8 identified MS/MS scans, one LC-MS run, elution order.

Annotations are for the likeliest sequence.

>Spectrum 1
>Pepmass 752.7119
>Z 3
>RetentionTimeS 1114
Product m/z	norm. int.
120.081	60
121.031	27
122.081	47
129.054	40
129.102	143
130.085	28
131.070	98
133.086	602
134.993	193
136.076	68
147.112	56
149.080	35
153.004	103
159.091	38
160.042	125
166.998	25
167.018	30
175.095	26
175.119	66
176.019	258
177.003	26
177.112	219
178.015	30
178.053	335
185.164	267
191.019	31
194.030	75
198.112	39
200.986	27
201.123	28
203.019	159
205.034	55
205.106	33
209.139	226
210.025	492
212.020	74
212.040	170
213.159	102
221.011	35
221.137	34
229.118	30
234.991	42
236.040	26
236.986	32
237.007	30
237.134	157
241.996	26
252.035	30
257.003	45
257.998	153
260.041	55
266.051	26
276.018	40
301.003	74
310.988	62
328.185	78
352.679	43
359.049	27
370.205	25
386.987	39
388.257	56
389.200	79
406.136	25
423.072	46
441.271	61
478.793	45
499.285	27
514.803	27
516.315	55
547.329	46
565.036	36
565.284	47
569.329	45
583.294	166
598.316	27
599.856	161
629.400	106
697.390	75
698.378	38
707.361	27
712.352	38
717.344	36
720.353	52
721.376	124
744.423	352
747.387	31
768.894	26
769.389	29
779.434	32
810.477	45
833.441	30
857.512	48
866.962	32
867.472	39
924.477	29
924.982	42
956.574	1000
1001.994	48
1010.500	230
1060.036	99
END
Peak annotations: y1 = 175.12; y5 = 583.29; y6 = 720.35; y7 = 833.44; y14²⁺ = 866.96; y15²⁺ = 924.48; y17²⁺ = 1010.50; y18²⁺ = 1060.04; b2 = 237.13; b12²⁺ = 712.35; b13²⁺ = 768.89; y5-H2O = 565.28; y17-NH3²⁺ = 1001.99; a2 = 209.14; immonium W = 159.09; b13²⁺ iso1 = 769.39; y15²⁺ iso1 = 924.98
Call: HVGDDTTRLEIWIHPSHSR
Estimated probability: 0.90
Monoisotopic mass: 2255.1196 Da | Mass error: -2.5 ppm | Protein match: Telomerase-binding protein EST1A (Smg6, P61406) | Observed mass: 2255.114 Da | Order taken from the database: G3-D4, T6-W12, P15-S18

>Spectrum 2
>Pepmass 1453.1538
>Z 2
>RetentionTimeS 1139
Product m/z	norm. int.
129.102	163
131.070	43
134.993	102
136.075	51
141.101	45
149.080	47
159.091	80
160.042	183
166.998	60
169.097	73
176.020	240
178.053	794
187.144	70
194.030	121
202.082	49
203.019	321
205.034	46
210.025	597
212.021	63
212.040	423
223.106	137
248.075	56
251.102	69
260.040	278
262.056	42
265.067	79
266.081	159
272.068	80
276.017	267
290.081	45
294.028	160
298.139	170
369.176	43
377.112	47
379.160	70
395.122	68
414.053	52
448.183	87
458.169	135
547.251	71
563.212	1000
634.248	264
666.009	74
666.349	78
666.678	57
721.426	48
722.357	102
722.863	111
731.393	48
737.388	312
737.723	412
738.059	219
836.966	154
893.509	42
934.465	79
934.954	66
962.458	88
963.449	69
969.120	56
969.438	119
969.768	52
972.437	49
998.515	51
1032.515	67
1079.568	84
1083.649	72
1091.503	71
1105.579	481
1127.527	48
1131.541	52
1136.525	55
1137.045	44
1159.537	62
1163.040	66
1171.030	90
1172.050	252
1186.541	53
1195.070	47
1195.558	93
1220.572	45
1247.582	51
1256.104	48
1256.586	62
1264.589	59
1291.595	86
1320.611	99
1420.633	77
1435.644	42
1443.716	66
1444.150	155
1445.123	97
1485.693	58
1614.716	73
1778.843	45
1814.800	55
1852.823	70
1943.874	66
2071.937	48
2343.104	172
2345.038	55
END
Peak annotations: y2 = 266.08; y3 = 395.12; y5 = 563.21; y6 = 634.25; y9 = 962.46; y10 = 1091.50; y14 = 1485.69; y17 = 1852.82; y21²⁺ = 1171.03; b2 = 251.10; b3 = 379.16; b11 = 1291.60; b12 = 1420.63; b14 = 1614.72; b16 = 1814.80; b17 = 1943.87; b17²⁺ = 972.44; b18 = 2071.94; b20²⁺ = 1136.53; b21 = 2343.10; b21²⁺ = 1172.05; b22²⁺ = 1220.57; b23²⁺ = 1256.10; b24²⁺ = 1320.61; y2-H2O = 248.08; y3-H2O = 377.11; b4-H2O = 448.18; b5-H2O = 547.25; b20-H2O²⁺ = 1127.53; b21-H2O²⁺ = 1163.04; b23-NH3²⁺ = 1247.58; a2 = 223.11; prec-H2O²⁺ = 1444.15; internal PAE = 298.14; internal APAE = 369.18; internal PAEC[Carbamidomethyl] = 458.17; immonium Y = 136.08
Call: SYQSVTC[Carbamidomethyl]QVTHEGHTVEKSLAPAEC[Carbamidomethyl]S
Estimated probability: 0.99
Monoisotopic mass: 2904.3018 Da | Mass error: -3.0 ppm | Observed mass: 2904.293 Da | Order taken from the database: S1-Y2, S4-V5, T6-V9, T10-H11, G13-H14, T15-V16, S19-L20, C25-S26

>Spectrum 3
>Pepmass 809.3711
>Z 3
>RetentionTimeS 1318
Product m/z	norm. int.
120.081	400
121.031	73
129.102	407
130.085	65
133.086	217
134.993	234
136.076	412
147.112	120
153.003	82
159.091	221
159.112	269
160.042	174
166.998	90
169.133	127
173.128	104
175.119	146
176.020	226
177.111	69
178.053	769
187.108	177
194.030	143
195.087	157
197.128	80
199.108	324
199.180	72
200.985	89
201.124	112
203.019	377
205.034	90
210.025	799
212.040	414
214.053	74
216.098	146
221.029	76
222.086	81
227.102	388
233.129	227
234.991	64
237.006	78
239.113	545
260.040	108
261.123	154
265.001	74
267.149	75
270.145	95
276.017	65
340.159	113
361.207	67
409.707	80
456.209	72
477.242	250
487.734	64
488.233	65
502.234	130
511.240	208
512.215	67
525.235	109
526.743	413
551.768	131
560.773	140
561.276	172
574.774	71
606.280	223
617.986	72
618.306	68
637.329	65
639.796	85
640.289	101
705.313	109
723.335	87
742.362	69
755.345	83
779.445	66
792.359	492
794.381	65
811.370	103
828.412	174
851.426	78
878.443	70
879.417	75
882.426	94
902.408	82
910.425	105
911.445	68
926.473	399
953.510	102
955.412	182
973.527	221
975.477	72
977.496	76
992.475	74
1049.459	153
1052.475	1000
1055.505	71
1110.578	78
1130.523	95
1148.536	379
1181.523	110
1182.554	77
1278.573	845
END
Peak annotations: y1 = 175.12; y4 = 477.24; y5 = 606.28; y6 = 792.36; y7 = 955.41; y8 = 1052.48; y8²⁺ = 526.74; y9 = 1181.52; y10 = 1278.57; y10²⁺ = 639.80; b2 = 239.11; b3 = 340.16; b5 = 512.22; b7 = 755.35; b8 = 902.41; b9 = 1049.46; b9²⁺ = 525.24; b10 = 1148.54; b10²⁺ = 574.77; b10-H2O = 1130.52; immonium F = 120.08; immonium Y = 136.08; immonium W = 159.09
Call: THTGDKDFFVPEPYWESQSR
Estimated probability: 0.99
Monoisotopic mass: 2425.0975 Da | Mass error: -2.5 ppm | Protein match: Zinc finger protein with KRAB and SCAN domains 3 (Zkscan3, Q91VW9) | Observed mass: 2425.091 Da | Order taken from the database: T1-H2, G4-D5, K6-D7, S17-S19

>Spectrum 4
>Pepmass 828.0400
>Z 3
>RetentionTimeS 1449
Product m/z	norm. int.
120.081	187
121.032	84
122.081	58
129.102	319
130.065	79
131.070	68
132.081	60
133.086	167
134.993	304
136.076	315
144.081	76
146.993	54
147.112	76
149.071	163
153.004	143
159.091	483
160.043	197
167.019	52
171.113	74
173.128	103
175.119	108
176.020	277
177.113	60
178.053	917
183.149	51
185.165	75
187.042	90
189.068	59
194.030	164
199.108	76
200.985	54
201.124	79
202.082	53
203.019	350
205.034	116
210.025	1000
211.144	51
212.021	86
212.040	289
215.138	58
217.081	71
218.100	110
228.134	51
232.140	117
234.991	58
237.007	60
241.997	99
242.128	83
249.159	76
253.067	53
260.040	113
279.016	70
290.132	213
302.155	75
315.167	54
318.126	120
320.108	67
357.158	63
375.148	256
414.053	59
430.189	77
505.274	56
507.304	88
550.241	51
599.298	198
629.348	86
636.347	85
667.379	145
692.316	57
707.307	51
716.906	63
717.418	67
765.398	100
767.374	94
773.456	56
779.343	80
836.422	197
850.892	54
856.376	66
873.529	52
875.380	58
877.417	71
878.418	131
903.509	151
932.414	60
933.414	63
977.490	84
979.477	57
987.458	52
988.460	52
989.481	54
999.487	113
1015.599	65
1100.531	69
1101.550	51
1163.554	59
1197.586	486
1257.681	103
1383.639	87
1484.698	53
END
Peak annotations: y1 = 175.12; y2 = 232.14; y4 = 507.30; y5 = 636.35; y6 = 765.40; y7 = 836.42; y8 = 999.49; y9 = 1100.53; y10 = 1197.59; y10²⁺ = 599.30; y12 = 1383.64; y13 = 1484.70; y15²⁺ = 850.89; y16²⁺ = 932.41; b2 = 318.13; b3 = 375.15; a2 = 290.13; internal GMI = 302.16; internal MGM = 320.11; immonium F = 120.08; immonium Y = 136.08; immonium W = 159.09
Call: WMGMIYTDTGEPTYAEEFKGR
Estimated probability: 0.99
Monoisotopic mass: 2481.0981 Da | Mass error: +0.0 ppm | Protein match: Immunoglobulin heavy variable 9-1 (Ighv9-1, A0A0B4J1P3) | Observed mass: 2481.098 Da | Order taken from the database: W1-M2, M4-I5, T7-D8, G10-E11, F18-K19

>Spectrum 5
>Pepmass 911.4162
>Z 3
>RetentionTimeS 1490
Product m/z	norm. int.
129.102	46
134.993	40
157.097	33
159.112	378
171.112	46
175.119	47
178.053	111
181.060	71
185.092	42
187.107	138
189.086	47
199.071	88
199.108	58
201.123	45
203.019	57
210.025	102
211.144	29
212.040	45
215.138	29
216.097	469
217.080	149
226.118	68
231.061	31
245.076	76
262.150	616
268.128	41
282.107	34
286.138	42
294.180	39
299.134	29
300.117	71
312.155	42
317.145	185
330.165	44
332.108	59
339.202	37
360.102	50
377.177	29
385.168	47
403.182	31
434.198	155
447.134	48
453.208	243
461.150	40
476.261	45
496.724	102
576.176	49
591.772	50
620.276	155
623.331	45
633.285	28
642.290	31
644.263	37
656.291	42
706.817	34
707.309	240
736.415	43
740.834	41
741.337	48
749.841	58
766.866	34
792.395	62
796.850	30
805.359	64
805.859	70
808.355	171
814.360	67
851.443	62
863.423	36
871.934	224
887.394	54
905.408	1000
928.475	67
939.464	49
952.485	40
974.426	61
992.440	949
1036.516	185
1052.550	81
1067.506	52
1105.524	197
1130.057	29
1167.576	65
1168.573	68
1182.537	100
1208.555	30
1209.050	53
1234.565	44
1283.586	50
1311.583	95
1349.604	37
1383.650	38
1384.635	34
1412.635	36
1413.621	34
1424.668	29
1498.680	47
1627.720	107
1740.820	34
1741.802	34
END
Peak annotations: y1 = 175.12; y2 = 262.15; y3 = 377.18; y4 = 434.20; y5 = 620.28; y6 = 707.31; y7 = 808.36; y8 = 905.41; y8²⁺ = 453.21; y9 = 992.44; y9²⁺ = 496.72; y10 = 1105.52; y11 = 1234.57; y12 = 1349.60; y21²⁺ = 1208.56; b2 = 216.10; b3 = 317.15; b7 = 792.40; b8 = 939.46; b9 = 1052.55; b10 = 1167.58; b12 = 1383.65; b13 = 1498.68; b13²⁺ = 749.84; b14 = 1627.72; b14²⁺ = 814.36; y8-H2O = 887.39; y9-H2O = 974.43; b2-NH3 = 199.07; b3-H2O = 299.13; b3-NH3 = 300.12; b13-H2O²⁺ = 740.83; b14-H2O²⁺ = 805.36; internal SP-CO = 157.10; internal TP-CO = 171.11; internal SP = 185.09; internal TS = 189.09; internal TP = 199.11; internal IS = 201.12; internal DT = 217.08; internal PQ = 226.12; internal DD = 231.06; internal DE = 245.08; internal SPT-H2O = 268.13; internal SPT = 286.14; internal LDT-H2O = 312.16; internal LDT = 330.17; internal DTD = 332.11; internal PQL = 339.20; internal DDE = 360.10; internal DTDD = 447.13; internal TDDE = 461.15; internal PQLH = 476.26; internal PQLHF = 623.33; internal PTSWGD = 644.26; internal PQLHFL = 736.42; b13-H2O²⁺ iso1 = 741.34; b14-H2O²⁺ iso1 = 805.86; b10 iso1 = 1168.57; y21²⁺ iso1 = 1209.05
Call: SQTPQLHFLDTDDEISPTSWGDSR
Estimated probability: 0.99
Monoisotopic mass: 2731.2362 Da | Mass error: -3.4 ppm | Protein match: Telomerase-binding protein EST1A (Smg6, P61406) | Observed mass: 2731.227 Da | Order taken from the database: S1-Q2, P4-H7, T11-D12

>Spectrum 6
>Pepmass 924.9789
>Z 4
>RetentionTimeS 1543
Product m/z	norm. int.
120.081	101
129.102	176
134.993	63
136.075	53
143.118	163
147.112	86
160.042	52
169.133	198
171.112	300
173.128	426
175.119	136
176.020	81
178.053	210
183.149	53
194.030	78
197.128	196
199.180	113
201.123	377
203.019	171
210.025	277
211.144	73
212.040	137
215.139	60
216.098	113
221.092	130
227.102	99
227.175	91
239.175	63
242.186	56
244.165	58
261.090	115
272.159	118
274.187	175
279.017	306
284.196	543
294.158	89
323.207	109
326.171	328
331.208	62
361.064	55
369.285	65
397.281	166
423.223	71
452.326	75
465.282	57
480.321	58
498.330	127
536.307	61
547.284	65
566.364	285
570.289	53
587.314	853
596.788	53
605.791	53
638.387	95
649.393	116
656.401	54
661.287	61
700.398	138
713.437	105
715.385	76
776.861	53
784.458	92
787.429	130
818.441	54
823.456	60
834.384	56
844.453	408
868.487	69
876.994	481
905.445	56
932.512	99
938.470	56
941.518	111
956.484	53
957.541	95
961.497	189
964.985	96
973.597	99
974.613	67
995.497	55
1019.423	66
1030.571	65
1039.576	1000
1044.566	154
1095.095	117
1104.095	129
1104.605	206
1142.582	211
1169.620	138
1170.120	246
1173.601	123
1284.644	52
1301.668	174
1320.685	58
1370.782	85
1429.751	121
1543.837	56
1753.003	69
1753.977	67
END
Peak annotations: y1 = 175.12; y2 = 274.19; y5 = 587.31; y5²⁺ = 294.16; y6 = 700.40; y7 = 787.43; y8 = 844.45; y9 = 957.54; y10 = 1044.57; y11 = 1173.60; y12 = 1301.67; y13 = 1429.75; y13²⁺ = 715.39; y16²⁺ = 876.99; y17²⁺ = 941.52; y19²⁺ = 1039.58; y20²⁺ = 1104.10; y21²⁺ = 1169.62; y24²⁺ = 1320.69; b2 = 171.11; b3 = 284.20; b4 = 397.28; b5 = 498.33; b7 = 656.40; b8 = 784.46; y5-NH3 = 570.29; y12-NH3 = 1284.64; y16-NH3²⁺ = 868.49; y17-H2O²⁺ = 932.51; y19-H2O²⁺ = 1030.57; y20-H2O²⁺ = 1095.10; b5-H2O = 480.32; b7-H2O = 638.39; a2 = 143.12; a4 = 369.29; internal PV-CO = 169.13; internal SL-CO = 173.13; internal PL-CO = 183.15; internal PV = 197.13; internal LL-CO = 199.18; internal SL = 201.12; internal PL = 211.14; internal LT = 215.14; internal SQ = 216.10; internal EP = 227.10; internal LL = 227.18; internal LK = 242.19; internal ME = 261.09; internal EPV = 326.17; internal PVEP = 423.22; internal PLLK = 452.33; internal PVEPL = 536.31; internal PVEPLL = 649.39; y20²⁺ iso1 = 1104.61; y21²⁺ iso1 = 1170.12
Call: AVLLTSAQGSESSQMEPVEPLLKQESLGSLPSEVR
Estimated probability: 0.99
Monoisotopic mass: 3695.8928 Da | Mass error: -1.7 ppm | Protein match: Zinc finger protein with KRAB and SCAN domains 3 (Zkscan3, Q91VW9) | Observed mass: 3695.886 Da | Order taken from the database: A1-V2, S6-A7, G9-E11, S12-Q14, P17-V18, P20-L22, P31-E33

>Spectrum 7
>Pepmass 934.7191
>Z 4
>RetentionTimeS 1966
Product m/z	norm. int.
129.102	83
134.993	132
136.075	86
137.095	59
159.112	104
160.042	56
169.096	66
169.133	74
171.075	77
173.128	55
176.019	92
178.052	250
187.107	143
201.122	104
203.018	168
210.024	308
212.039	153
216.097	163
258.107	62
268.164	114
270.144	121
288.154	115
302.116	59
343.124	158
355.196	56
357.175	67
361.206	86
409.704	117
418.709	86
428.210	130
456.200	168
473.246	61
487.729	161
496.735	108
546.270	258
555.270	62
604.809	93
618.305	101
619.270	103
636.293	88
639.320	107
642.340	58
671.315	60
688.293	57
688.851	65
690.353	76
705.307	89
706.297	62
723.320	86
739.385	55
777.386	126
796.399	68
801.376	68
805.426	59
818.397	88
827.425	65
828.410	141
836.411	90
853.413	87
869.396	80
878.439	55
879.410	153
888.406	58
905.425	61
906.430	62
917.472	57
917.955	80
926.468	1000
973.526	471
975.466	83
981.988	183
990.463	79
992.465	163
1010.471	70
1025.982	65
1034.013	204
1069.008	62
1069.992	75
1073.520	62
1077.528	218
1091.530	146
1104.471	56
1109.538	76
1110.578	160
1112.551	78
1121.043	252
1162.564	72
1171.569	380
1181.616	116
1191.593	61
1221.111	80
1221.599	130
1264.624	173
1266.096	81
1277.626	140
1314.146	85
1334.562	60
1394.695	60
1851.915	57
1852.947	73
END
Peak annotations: y3 = 361.21; y7 = 805.43; y9 = 973.53; y10 = 1110.58; y11 = 1181.62; y15²⁺ = 828.41; y17 = 1851.92; y17²⁺ = 926.47; y19²⁺ = 1034.01; y20²⁺ = 1077.53; y21²⁺ = 1121.04; y22²⁺ = 1171.57; y23²⁺ = 1221.11; y24²⁺ = 1264.62; y25²⁺ = 1314.15; b2 = 216.10; b6 = 636.29; b7 = 723.32; b8 = 836.41; b10 = 1010.47; b11 = 1109.54; b14 = 1394.70; y1-H2O = 129.10; y13-H2O²⁺ = 688.85; y17-H2O²⁺ = 917.47; y17-NH3²⁺ = 917.96; y18-NH3²⁺ = 981.99; y20-NH3²⁺ = 1069.01; y22-H2O²⁺ = 1162.56; b4-NH3 = 343.12; b5-NH3 = 456.20; b6-NH3 = 619.27; b7-H2O = 705.31; b7-NH3 = 706.30; b8-H2O = 818.40; b9-H2O = 905.43; b9-NH3 = 906.43; b10-H2O = 992.47; b11-H2O = 1091.53; b12-NH3 = 1191.59; b13-H2O = 1277.63; internal SV-CO = 159.11; internal PA = 169.10; internal SL-CO = 173.13; internal SV = 187.11; internal SL = 201.12; internal PAT = 270.14; internal SLS = 288.15; internal PVTC[Carbamidomethyl]NV = 671.32; immonium Y = 136.08
Call: QSSGLYSLSSVVSVTSSSQPVTC[Carbamidomethyl]NVAHPATNTKVDK
Estimated probability: 0.99
Monoisotopic mass: 3734.8421 Da | Mass error: +1.4 ppm | Observed mass: 3734.847 Da | Order taken from the database: Q1-S2, S3-Y6, S18-Q19, P20-V21, T22-V25, P28-A29, T30-K33, V34-K36

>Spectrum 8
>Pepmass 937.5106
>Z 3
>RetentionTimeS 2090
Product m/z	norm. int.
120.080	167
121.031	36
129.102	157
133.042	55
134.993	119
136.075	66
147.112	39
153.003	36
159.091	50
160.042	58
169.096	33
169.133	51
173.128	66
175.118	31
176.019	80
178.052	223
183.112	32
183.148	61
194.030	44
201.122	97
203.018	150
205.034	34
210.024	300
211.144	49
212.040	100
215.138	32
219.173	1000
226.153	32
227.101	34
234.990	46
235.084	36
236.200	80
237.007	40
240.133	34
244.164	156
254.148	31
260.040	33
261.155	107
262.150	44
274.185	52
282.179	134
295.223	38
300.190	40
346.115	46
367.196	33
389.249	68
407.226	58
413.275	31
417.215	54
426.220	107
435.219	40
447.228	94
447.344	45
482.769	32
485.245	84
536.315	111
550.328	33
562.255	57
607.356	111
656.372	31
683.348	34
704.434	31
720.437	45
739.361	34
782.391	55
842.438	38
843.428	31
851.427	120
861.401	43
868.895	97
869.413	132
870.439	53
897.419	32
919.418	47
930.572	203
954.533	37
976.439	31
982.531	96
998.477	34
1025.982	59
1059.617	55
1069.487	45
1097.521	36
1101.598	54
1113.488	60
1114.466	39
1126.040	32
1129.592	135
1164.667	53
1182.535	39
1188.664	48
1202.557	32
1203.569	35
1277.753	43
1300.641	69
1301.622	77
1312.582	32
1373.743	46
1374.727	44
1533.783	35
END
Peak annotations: y1 = 147.11; y3 = 261.16; y4 = 389.25; y5 = 536.32; y6 = 607.36; y7 = 720.44; y9 = 930.57; y10 = 1059.62; y11 = 1188.66; y13 = 1373.74; y14 = 1533.78; b2 = 201.12; b3 = 300.19; b4 = 413.28; b6 = 704.43; b10 = 1164.67; b11 = 1277.75; y1-H2O = 129.10; b2-H2O = 183.11; b3-H2O = 282.18; b20-NH3²⁺ = 1129.59; a2 = 173.13; internal C[Carbamidomethyl]GQ = 346.12; immonium F = 120.08; immonium C(cam) = 133.04; immonium Y = 136.08
Call: VTVLKYFLEALC[Carbamidomethyl]GQEEPLLAFKGGK
Estimated probability: 0.99
Monoisotopic mass: 2809.5088 Da | Mass error: +0.4 ppm | Protein match: Telomerase-binding protein EST1A (Smg6, P61406) | Observed mass: 2809.510 Da | Order taken from the database: V1-T2, K5-Y6, F7-A10, G13-Q14, P17-L18

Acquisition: This one is from Mus musculus. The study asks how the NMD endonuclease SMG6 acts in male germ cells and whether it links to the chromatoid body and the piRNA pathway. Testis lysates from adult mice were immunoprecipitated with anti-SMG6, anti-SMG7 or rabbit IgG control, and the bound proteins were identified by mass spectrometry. The sample: material: testis lysate; treatment: immunoprecipitation with anti-SMG6. The digesting enzyme was trypsin. The spectra come from LTQ Orbitrap Elite, and fragmentation was by HCD.